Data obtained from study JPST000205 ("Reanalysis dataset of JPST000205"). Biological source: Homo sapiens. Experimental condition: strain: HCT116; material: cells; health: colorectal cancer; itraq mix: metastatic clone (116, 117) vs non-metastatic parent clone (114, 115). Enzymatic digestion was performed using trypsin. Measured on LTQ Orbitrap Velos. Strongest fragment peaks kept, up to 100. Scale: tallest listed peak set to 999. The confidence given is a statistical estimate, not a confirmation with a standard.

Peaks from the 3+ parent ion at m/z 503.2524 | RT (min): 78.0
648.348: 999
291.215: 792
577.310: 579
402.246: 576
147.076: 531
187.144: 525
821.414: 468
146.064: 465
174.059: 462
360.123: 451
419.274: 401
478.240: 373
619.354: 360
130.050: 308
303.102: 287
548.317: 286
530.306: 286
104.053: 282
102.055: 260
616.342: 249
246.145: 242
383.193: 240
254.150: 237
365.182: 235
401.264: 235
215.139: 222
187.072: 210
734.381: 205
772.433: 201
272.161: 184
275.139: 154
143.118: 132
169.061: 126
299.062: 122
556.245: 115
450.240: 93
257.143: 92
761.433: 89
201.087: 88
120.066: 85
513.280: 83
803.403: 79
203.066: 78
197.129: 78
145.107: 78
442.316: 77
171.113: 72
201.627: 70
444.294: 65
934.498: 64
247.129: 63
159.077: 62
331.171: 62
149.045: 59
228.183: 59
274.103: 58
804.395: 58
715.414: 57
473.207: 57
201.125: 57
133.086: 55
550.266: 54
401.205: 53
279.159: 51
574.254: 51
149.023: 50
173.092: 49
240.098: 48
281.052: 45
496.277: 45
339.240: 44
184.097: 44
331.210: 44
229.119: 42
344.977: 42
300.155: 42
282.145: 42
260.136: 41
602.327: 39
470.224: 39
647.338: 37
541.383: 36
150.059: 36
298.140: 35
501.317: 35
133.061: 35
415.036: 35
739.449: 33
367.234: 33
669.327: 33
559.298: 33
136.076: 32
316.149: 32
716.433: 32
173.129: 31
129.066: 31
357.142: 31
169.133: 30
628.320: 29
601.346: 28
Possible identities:
1) (ac)-MEGLTLSDAEQK(itraq4) (99%)
PTMs: acetylation on the N-terminus and an iTRAQ 4-plex tag on K12
Formula: C60[13C]3H106N15[15N]O24S
Error: -0.3 ppm
Bonds covered: 11 of 11
Protein's organism: Homo sapiens
Observed mass: 1506.735 Da
Residues the ladder does not order: none
Fragment assignments:
- E immonium, 102.055
- M immonium, 104.053
- a1+, 146.064
- b1+, 174.059
- y2-NH3++, 201.627
- internal GLT-H2O, 254.150
- internal GLT, 272.161
- internal SDA, 274.103
- internal EGL-H2O, 282.145
- y1+, 291.215
- internal LSD-H2O, 298.140
- internal EGL, 300.155
- b2+, 303.102
- internal LSD, 316.149
- b3+, 360.123
- internal EGLT, 401.205
- y2-H2O+, 401.264
- y2-NH3+, 402.246
- y2+, 419.274
- b4+, 473.207
- y3-H2O+, 530.306
- y3+, 548.317
- b5-H2O+, 556.245
- b5+, 574.254
- y4-H2O+, 601.346
- y4-NH3+, 602.327
- y4+, 619.354
- b6-H2O+, 669.327
- y5+, 734.381
- y6-H2O+, 803.403
- y6+, 821.414
- y7+, 934.498